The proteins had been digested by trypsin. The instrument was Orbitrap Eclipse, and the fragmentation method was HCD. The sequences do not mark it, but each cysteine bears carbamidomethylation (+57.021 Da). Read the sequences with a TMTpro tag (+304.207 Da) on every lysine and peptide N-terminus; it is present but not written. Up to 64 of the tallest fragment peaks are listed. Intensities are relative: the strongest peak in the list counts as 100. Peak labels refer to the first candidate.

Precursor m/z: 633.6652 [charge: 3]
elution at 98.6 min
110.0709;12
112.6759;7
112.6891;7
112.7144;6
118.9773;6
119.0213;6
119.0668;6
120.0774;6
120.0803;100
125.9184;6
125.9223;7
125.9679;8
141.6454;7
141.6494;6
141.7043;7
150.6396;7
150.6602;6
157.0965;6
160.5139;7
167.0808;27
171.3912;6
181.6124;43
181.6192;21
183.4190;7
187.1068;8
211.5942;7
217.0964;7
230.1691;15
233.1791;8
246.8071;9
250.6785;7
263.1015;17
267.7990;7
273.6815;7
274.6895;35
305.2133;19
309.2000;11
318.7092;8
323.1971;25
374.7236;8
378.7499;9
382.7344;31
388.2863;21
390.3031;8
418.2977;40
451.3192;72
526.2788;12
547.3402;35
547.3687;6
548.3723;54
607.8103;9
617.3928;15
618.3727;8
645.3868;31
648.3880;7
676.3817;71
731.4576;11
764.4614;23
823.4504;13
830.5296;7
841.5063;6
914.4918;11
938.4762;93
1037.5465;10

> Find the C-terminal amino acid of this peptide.
Lysine (K).

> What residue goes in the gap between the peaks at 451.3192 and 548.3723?
The gap comes to 97.0531. The residue that fits is proline (P), residue mass 97.0528.

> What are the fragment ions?
120.08 (Imm-F) | 263.10 (internal-FD) | 274.69 (y2++) | 305.21 (cleaved tag) | 309.20 (y3-H3PO4++) | 382.73 (y4-H3PO4++) | 390.30 (a1) | 418.30 (b1) | 451.32 (y1) | 547.34 (b2) | 548.37 (y2) | 617.39 (y3-H3PO4) | 648.39 (a3) | 676.38 (b3) | 764.46 (y4-H3PO4) | 823.45 (b4) | 938.48 (b5) | 1037.55 (b6)

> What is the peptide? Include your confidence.
LEEFDVFS(ph)PK
Estimated probability: 99%

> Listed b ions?
b1, b2, b3, b4, b5 and b6.

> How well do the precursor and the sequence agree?
Taking 633.6647 as the calculated m/z, the error equals +0.7 ppm.